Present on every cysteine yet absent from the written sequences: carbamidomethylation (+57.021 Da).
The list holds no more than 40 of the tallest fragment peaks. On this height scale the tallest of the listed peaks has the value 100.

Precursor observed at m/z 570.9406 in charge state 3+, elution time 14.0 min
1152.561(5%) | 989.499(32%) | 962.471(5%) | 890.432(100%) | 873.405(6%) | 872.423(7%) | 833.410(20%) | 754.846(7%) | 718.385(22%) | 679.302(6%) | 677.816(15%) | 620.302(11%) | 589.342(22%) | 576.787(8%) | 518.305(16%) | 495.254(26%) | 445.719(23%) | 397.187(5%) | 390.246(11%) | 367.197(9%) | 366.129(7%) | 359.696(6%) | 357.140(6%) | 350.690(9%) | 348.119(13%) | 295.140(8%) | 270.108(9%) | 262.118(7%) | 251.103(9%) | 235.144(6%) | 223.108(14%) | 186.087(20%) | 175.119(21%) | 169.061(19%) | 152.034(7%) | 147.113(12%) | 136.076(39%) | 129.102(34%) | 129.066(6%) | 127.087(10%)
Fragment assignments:
y1 +R	175.119
y3 +SK	390.246
y4 +Q	518.305
y5 +A	589.342
y6 +E	718.385
y6(2+)	359.696
y7 +D	833.410
y8 +G	890.432
y8(2+)	445.719
y9 +V	989.499
y9(2+)	495.254
y10 +Y	1152.561
y10(2+)	576.787
y11(2+) +S	620.302
y12(2+) +D	677.816
y6-H2O(2+)	350.690
y8-H2O	872.423
y8-NH3	873.405
int(SY-CO)	223.108
int(SY)	251.103
int(DSY-H2O)	348.119
int(DSY)	366.129
immonium Y	136.076
Match: (+43.01)-GQKDSYVGDEAQSKR
ID confidence: fair, 75%
Alternative assignments: GQK(+43.01)DSYVGDEAQSKR (speculative, 25%)
Measured neutral mass: 1709.800 Da

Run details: Source organism: Homo sapiens. Recorded for this sample: clinical group: histologically normal; time: adult; material: natural killer cells; extract: basic reversed-phase peptide fractionation; method: basic reversed-phase fractionation, LTQ Orbitrap Elite; fraction: 17. Fragment ions were generated by HCD.